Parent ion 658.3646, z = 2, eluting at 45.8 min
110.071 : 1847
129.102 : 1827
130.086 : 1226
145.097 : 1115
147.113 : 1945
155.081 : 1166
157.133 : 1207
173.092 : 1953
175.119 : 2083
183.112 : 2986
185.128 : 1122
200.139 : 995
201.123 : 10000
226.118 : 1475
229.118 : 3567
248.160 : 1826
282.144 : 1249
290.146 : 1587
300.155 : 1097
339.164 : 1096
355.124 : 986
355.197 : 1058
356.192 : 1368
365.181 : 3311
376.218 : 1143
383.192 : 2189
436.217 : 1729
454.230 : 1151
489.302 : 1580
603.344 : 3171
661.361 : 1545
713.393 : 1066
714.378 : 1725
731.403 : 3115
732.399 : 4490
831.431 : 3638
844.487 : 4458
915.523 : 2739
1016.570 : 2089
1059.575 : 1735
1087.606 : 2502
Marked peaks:
129.102 y1-H2O
130.086 y1-NH3
145.097 int. AT-CO
147.113 y1
155.081 int. AT-H2O
157.133 int. AL-CO
173.092 int. AT
185.128 int. AL
201.123 a2
229.118 b2
248.160 y2
282.144 b3-H2O
300.155 b3
356.192 int. LQN
376.218 y3
383.192 b4-H2O
454.230 b5-H2O
489.302 y4
603.344 y5
714.378 y6-NH3
731.403 y6
844.487 y7
915.523 y8
1016.570 y9
1087.606 y10
Sequence: Q(deam)VATALQNLQTK - confident
Mods: deamidation on Q1 | Calculated monoisotopic mass: 1314.7143 Da | Precursor mass error: +0.2 ppm | Intensity explained: 64% | Backbone bonds with an ion: 10 of 11 | Source protein: Vinculin (VCL, P18206) | Position in protein: 465-476

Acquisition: The sample was taken from Homo sapiens. Enzyme: trypsin. Fragmentation | HCD.